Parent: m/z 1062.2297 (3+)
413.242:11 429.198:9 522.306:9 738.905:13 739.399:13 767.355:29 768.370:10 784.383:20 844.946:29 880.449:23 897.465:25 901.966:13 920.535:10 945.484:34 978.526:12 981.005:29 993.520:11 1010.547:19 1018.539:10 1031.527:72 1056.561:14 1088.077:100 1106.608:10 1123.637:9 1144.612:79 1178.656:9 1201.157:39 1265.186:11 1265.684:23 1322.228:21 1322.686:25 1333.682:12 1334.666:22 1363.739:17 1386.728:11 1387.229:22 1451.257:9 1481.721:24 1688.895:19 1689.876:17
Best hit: IGLEENQLIITASNPDLGEAKDVLELAYR
Match confidence: firm, 99%
Not ruled out: nothing close
Formula: C140H230N36O48
Monoisotopic mass: 3183.6663 Da
Stretches of unproven order: I1-L3, P15-D16, G18-A20, D22-E25, L26-R29
Matched peaks: 522.31 is y4+ | 978.53 is y8+ | 1106.61 is y9+ | 1363.74 is y12+ | 738.91 is y13++ | 1688.90 is y15+ | 844.95 is y15++ | 901.97 is y16++ | 945.48 is y17++ | 981.01 is y18++ | 1031.53 is y19++ | 1088.08 is y20++ | 1144.61 is y21++ | 1201.16 is y22++ | 1265.19 is y23++ | 1322.23 is y24++ | 1386.73 is y25++ | 1451.26 is y26++ | 413.24 is b4+ | 784.38 is b7+ | 897.47 is b8+ | 1010.55 is b9+ | 1123.64 is b10+ | 767.36 is b7-NH3+ | 880.45 is b8-NH3+ | 993.52 is b9-NH3+ | 1056.56 is prec-NH3+++ | 429.20 is int. GLEE | 1265.68 is y23++ M+1 | 1387.23 is y25++ M+1

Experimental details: Species: Myxococcus xanthus. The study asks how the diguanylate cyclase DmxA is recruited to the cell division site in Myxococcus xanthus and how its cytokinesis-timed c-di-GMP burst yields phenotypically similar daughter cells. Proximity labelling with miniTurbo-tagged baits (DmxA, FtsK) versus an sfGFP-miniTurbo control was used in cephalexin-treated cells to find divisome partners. Recorded for this sample: material: cells; treatment: biotin 100 µM and cephalexin 35 µg/ml; time: 4 h; medium: 1% CTT liquid medium; extract: streptavidin enrichment of biotinylated proteins, on-bead tryptic digest. The enzyme used for digestion was trypsin. Fragmentation by HCD; spectra measured on Orbitrap Exploris 480.